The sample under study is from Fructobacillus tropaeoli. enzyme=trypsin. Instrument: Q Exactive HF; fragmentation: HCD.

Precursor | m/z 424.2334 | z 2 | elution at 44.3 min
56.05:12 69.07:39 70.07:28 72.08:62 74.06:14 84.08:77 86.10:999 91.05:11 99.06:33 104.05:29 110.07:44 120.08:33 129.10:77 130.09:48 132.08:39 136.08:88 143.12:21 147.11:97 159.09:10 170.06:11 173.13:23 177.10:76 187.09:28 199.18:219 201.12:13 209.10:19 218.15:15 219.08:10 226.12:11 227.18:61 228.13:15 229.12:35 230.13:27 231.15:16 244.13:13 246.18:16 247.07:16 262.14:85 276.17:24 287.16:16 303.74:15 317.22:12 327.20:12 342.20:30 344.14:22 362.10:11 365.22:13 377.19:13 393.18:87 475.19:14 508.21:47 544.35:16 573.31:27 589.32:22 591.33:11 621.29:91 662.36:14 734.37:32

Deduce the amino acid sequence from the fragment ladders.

For precursor m/z 424.2334 and charge 2+: neutral mass 846.452 Da.

Reading the y ions from the C-terminus, with water plus a proton (19.018) as the start:
y1 147.11: +128.09 = K
y2 262.14: +115.03 = D
y3 393.18: +131.04 = M
y4 508.21: +115.03 = D
y5 621.29: +113.08 = L/I
y6 734.37: +113.08 = L/I
MH+ minus the last y ion: 113.09 = L/I

Matched to ILLDMDK, 846.452 Da calc. Telling L from I takes more than these masses.

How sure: very strong
Fragment annotation:
ion	m/z
Imm-K-NH3	84.08
Imm-L/I	86.10
Imm-M	104.05
y1-H2O	129.10
y1-NH3	130.09
y1	147.11
a2	199.18
int(LD-CO)	201.12
int(DM-CO)	219.08
b2	227.18
int(LD)	229.12
y2-H2O	244.13
int(DM)	247.07
y2	262.14
int(LLD)	342.20
int(DMD)	362.10
y3	393.18
int(LDMD)	475.19
y4	508.21
y5	621.29
y6	734.37